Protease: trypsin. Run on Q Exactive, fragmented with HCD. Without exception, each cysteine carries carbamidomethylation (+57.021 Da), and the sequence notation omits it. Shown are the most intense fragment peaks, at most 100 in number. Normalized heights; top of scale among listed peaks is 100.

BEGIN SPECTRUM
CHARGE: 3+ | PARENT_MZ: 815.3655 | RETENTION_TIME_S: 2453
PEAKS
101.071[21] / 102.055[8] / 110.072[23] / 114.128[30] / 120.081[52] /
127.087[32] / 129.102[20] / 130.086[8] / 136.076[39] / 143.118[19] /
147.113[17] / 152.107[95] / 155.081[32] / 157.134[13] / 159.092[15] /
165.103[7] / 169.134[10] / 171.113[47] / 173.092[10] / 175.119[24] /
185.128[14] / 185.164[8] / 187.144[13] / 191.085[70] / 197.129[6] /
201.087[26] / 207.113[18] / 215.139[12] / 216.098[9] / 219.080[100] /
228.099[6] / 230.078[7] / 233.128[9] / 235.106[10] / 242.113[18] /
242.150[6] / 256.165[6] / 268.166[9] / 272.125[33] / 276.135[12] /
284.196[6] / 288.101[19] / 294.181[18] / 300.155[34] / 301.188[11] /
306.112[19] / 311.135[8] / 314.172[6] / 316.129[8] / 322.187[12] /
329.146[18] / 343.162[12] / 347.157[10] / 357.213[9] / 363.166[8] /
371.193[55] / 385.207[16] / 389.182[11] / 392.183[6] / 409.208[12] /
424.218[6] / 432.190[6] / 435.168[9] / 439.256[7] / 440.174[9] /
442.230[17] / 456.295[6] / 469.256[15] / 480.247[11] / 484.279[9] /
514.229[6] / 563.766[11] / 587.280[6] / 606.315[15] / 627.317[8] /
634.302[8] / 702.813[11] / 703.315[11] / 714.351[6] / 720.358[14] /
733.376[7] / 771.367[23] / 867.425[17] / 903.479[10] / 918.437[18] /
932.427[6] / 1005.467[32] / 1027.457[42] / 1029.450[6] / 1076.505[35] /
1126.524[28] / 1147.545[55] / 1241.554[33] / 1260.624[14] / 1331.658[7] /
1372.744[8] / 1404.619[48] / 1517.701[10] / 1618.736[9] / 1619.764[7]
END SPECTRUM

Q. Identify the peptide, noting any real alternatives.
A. M[Oxidation]ASFQSSATIYDVCFNHFFR - 0.99

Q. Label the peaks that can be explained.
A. 101.071 is Imm-Q, 110.072 is Imm-H, 120.081 is Imm-F, 136.076 is Imm-Y, 155.081 is b2-CH4SO, 175.119 is y1, 191.085 is a2, 219.080 is b2, 242.113 is b3-CH4SO, 288.101 is b3-H2O, 306.112 is b3, 322.187 is y2, 347.157 is internal-SSAT, 363.166 is internal-SFQ, 389.182 is b4-CH4SO, 392.183 is internal-IYD, 435.168 is b4-H2O, 469.256 is y3, 514.229 is y7++, 563.766 is y8++, 606.315 is y4, 702.813 is y10++, 703.315 is y10++ isotope, 720.358 is y5, 867.425 is y6, 932.427 is y15++, 1027.457 is y7, 1126.524 is y8, 1241.554 is y9, 1404.619 is y10, 1517.701 is y11, 1618.736 is y12

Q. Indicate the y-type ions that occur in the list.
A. y1, y2, y3, y4, y5, y6, y7, y8, y9, y10, y11, y12 and y15.

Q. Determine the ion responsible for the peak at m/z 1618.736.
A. m/z 1618.736 corresponds to y12, i.e. the last 12 residues (TIYDVCFNHFFR), charge 1+.

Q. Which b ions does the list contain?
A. b2 and b3.